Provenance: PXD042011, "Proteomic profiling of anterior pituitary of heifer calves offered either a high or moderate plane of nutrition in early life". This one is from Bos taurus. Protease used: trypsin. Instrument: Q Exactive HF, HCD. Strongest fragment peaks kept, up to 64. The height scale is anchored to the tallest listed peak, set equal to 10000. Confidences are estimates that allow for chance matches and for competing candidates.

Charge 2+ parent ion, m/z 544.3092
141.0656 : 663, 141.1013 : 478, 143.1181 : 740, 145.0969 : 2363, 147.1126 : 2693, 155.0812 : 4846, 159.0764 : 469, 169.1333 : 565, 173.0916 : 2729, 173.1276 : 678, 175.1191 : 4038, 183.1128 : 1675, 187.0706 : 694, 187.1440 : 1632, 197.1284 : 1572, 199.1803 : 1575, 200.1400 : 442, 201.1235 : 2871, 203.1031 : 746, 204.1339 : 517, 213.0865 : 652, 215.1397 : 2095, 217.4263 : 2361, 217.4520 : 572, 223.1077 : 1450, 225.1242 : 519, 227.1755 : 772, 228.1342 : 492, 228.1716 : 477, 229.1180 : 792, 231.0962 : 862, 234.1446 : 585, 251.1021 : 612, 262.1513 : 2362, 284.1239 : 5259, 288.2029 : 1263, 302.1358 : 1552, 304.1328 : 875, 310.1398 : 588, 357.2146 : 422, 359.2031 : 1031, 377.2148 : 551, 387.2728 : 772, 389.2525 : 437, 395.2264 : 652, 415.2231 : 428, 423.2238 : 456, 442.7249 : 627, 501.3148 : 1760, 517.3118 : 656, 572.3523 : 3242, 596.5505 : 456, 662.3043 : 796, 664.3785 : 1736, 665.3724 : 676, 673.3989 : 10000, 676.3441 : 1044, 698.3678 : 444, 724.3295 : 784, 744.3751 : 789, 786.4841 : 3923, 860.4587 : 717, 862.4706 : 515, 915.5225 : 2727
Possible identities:
- ATEITANVIR, probability 0.99
Mods: none
Elemental formula: C46H82N14O16
Precursor error: +0.5 ppm
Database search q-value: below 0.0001
Source protein: FRAS1-related extracellular matrix protein 2 (FREM2, F1MFH3)
Position in protein: 961-970
Stretches of unproven order: A1-T2
Interpreted peaks:
y1+	175.1191
y2+	288.2029
y3+	387.2728
y4+	501.3148
y5+	572.3523
y6+	673.3989
y7+	786.4841
y8+	915.5225
b2+	173.0916
b3+	302.1358
b4+	415.2231
b2-H2O+	155.0812
b3-H2O+	284.1239
a2+	145.0969
int. IT-CO	187.1440
int. IT-H2O	197.1284
int. TE-CO	203.1031
int. TE-H2O	213.0865
int. IT	215.1397
int. TE	231.0962